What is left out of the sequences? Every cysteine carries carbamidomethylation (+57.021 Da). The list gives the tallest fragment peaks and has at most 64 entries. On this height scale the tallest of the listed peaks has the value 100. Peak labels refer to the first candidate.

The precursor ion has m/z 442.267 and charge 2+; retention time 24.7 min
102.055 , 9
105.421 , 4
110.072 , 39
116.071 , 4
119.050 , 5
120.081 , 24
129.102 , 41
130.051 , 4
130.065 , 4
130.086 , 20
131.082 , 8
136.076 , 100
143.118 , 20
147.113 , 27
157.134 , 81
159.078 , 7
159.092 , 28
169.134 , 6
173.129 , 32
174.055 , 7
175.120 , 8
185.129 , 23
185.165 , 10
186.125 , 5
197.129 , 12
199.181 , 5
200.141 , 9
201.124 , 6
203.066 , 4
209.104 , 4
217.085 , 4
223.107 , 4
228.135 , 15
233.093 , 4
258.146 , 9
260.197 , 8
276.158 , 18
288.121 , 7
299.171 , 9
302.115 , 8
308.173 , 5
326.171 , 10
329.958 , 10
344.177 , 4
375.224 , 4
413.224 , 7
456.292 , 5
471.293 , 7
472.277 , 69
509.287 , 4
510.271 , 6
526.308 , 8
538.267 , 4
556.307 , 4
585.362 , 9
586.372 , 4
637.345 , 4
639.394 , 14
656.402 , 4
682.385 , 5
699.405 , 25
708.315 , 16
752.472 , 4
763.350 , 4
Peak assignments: 147.113: y1+ +K | 276.158: y2+ +E | 375.224: y3+ +V | 472.277: y4+ +P | 585.362: y5+ +I | 699.405: y6+ +N | 185.129: b2+ +AL | 299.171: b3+ +N | 129.102: y1-H2O+ | 130.086: y1-NH3+ | 258.146: y2-H2O+ | 157.134: a2+ | 326.171: internal-PVE | 102.055: Imm-E
Best match: ALNIPVEK [0.99]
Mods: none | Formula: C40H70N10O12 | Intensity explained: 40% | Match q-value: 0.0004 | Order not shown by the fragments: A1-L2

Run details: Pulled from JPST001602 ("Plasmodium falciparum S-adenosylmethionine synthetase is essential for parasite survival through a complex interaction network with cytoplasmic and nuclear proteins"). Sample details: organism: Plasmodium falciparum; strain: NF54; extract: streptavidin pull-down of biotinylated proteins; method: nanoLC-MS/MS Orbitrap Exploris 480 DDA positive mode. Proteolysis: trypsin. Fragmentation used: HCD.